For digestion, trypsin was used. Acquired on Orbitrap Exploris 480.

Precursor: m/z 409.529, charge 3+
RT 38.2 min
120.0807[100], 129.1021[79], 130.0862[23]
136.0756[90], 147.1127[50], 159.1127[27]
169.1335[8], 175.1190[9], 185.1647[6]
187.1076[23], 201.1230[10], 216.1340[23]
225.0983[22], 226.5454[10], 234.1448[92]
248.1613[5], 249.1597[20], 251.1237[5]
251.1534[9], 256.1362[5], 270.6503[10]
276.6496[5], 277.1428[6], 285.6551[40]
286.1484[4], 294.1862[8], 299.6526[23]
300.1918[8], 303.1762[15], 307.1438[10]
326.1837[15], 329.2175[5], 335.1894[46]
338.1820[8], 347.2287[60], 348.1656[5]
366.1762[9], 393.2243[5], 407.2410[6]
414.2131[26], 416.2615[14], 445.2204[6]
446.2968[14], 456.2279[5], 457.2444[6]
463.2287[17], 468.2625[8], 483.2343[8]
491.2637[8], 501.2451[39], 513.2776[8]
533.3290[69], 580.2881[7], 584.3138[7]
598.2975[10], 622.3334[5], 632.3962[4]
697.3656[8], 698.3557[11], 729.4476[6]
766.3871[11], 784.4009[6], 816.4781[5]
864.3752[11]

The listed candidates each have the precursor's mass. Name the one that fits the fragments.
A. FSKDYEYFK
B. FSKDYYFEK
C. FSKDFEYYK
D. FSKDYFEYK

Chosen: A (FSKDYEYFK).

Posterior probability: 0.98
Labelled peaks:
120.0807: immonium F
136.0756: immonium Y
129.1021: y1-H2O+
147.1127: y1+
130.0862: y1-NH3+
864.3752: y6+
366.1762: y5-H2O++
294.1862: y2+
457.2444: y3+